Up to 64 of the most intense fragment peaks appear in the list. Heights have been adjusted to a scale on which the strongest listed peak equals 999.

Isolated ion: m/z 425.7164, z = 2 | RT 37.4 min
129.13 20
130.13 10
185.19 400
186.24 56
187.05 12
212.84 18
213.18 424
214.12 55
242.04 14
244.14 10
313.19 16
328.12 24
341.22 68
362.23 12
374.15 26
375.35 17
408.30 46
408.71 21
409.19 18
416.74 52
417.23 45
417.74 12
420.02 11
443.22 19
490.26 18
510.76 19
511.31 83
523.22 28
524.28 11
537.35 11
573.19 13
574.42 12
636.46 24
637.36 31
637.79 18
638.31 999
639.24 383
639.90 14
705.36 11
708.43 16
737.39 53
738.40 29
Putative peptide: LVDDFNK
Certainty: high
Modified residues: none
Molecular formula: C38H59N9O13
Monoisotopic mass: 849.4232 Da
Precursor error: -5.9 ppm
Explained intensity: 77%
Backbone bonds with an ion: 4 of 6
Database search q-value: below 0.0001
Protein: Pyruvate phosphate dikinase AMP/ATP-binding domain-containing protein (AB1Y20_016563, A0AB34IA73)
Protein's organism: Prymnesium parvum
Measured neutral mass: 849.418 Da
Order taken from the database: F5-K7
Peak identities:
y3	408.30
y4	523.22
y5	638.31
y6	737.39
b2	213.18
b3	328.12
a2	185.19
prec-H2O++	416.74
y4 13C	524.28
y5 13C	639.24
y6 13C	738.40

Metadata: Origin (species): Prymnesium parvum. Sample details: strain: 12B1; material: lyophilized cell pellet; extract: tryptic peptides (urea/SDS lysate). The proteins were cleaved with trypsin. The instrument in this experiment was Orbitrap Fusion; ions were fragmented by CID. Low-resolution MS/MS; allow 0.5 m/z on fragment masses.